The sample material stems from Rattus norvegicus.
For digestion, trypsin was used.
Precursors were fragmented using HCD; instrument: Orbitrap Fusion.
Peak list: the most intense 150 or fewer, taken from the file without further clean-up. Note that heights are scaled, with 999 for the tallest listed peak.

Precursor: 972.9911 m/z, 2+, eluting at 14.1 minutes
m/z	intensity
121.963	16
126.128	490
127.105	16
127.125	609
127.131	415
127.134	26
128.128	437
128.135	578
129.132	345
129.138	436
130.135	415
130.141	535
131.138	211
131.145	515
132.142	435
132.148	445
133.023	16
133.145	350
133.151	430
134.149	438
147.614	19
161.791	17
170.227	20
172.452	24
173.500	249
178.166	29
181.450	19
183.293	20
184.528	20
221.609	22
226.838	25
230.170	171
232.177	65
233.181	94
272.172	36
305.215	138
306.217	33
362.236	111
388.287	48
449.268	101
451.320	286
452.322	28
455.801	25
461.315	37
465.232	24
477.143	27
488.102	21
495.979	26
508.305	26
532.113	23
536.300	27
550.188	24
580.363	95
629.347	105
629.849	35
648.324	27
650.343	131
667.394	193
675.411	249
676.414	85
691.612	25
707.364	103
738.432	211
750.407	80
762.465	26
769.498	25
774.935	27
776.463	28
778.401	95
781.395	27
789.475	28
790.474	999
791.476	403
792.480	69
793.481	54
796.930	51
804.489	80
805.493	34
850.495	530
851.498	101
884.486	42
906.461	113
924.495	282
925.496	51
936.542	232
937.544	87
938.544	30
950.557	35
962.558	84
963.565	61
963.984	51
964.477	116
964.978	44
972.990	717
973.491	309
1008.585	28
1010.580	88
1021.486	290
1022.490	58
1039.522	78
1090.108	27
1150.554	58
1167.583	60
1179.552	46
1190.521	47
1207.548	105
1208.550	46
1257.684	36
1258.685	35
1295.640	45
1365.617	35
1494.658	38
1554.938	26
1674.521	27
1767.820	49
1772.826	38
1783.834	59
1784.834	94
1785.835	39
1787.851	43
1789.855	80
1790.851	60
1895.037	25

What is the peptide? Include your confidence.
(tmtpro)-GSSNGAQDGEASEK(tmtpro)
Assignment confidence: confident, 99%

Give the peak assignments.
126.13 [tag reporter], 127.13 [tag reporter], 127.13 [tag reporter], 127.13 [tag reporter], 128.13 [tag reporter], 128.14 [tag reporter], 129.13 [tag reporter], 129.14 [tag reporter], 130.14 [tag reporter], 130.14 [tag reporter], 131.14 [tag reporter], 131.15 [tag reporter], 132.14 [tag reporter], 132.15 [tag reporter], 133.15 [tag reporter], 133.15 [tag reporter], 134.15 [tag reporter], 305.22 [intact tag], 306.22 [intact tag isotope], 362.24 [b1], 449.27 [b2], 451.32 [y1], 452.32 [y1 isotope], 508.31 [a3], 536.30 [b3], 580.36 [y2], 648.32 [y10++], 650.34 [b4], 667.39 [y3], 707.36 [b5], 738.43 [y4], 750.41 [a6], 778.40 [b6], 906.46 [b7], 924.50 [y6], 925.50 [y6 isotope], 963.98 [prec-H2O++], 964.48 [prec-NH3++], 964.98 [prec-NH3++ isotope], 972.99 [prec++], 973.49 [prec++ isotope], 1021.49 [b8], 1022.49 [b8 isotope], 1039.52 [y7], 1150.55 [y8-NH3], 1167.58 [y8], 1179.55 [a10], 1190.52 [b10-NH3], 1207.55 [b10], 1208.55 [b10 isotope], 1295.64 [y10], 1365.62 [b12], 1494.66 [b13]

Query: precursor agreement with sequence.
The calculated m/z equals 972.9914; accordingly, the error equals -0.3 ppm.

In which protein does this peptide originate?
U6 small nuclear RNA (adenine-(43)-N(6))-methyltransferase (Mettl16, D3Z9M1), residues 482 to 495.

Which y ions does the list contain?
y1, y2, y3, y4, y6, y7, y8 and y10.

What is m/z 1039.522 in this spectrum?
At m/z 1039.522: y7, corresponding to the last 7 residues (DGEASEK), charge 1+.